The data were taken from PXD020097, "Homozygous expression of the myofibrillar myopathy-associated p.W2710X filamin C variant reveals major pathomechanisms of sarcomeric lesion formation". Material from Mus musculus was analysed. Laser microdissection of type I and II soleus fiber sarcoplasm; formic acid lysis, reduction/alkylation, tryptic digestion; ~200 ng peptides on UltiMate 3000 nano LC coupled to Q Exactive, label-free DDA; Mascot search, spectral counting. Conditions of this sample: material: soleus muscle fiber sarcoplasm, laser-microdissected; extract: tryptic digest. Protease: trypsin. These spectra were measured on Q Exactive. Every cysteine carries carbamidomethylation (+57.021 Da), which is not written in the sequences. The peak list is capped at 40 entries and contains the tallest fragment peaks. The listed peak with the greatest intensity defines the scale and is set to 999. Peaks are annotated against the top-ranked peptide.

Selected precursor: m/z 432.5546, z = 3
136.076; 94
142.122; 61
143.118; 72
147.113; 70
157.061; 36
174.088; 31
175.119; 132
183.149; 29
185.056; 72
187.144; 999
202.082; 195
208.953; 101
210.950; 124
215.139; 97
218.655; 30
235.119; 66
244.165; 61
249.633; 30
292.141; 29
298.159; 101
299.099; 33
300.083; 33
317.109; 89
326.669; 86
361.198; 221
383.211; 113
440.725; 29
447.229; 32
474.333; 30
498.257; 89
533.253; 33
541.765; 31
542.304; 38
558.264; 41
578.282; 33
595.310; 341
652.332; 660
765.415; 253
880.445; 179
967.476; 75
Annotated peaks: 175.119: y1 +R; 361.198: y2 +W; 498.257: y3 +H; 249.633: y3++; 595.310: y4 +P; 298.159: y4++; 652.332: y5 +G; 326.669: y5++; 765.415: y6 +L; 383.211: y6++; 880.445: y7 +D; 440.725: y7++; 967.476: y8 +S; 215.139: b2 +TL; 578.282: y4-NH3; 187.144: a2; 174.088: int NS-CO; 202.082: int NS; 235.119: int PH; 292.141: int GPH; 299.099: int NSD-H2O; 317.109: int NSD
Call: TLNSDLGPHWR (confidence 99%)
PTMs: none
Error: +0.1 ppm
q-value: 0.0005
Organism: Mus musculus
Precursor neutral mass: 1294.642 Da
Residues whose order the peaks leave open: T1-L2